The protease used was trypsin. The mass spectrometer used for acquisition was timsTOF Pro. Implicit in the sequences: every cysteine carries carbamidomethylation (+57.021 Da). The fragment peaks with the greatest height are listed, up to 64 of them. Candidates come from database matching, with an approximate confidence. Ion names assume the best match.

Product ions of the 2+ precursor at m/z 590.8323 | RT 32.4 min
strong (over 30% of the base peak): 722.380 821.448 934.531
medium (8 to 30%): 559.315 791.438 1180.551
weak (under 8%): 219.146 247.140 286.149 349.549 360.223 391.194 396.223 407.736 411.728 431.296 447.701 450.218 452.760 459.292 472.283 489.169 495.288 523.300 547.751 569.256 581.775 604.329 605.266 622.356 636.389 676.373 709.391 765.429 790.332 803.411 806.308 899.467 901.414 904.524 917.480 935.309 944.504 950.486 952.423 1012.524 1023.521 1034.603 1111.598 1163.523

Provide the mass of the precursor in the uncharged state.
(m/z − 1.00728) × 2 = 1179.650 Da.

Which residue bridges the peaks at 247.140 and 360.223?
Gap 113.083: leucine or isoleucine (L/I), residue mass 113.084.

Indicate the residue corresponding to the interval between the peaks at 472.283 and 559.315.
The peaks are 87.032 apart, matching serine (S) with residue mass 87.032.

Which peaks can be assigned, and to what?
219.146 a(2), 247.140 b(2), 360.223 b(3), 431.296 a(4), 459.292 b(4), 472.283 y(4), 559.315 y(5), 622.356 b(5), 709.391 b(6), 722.380 y(6), 821.448 y(7), 934.531 y(8)

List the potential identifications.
{"FVLVYSPSLR": "high, 99%"}

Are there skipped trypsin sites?
No missed cleavages.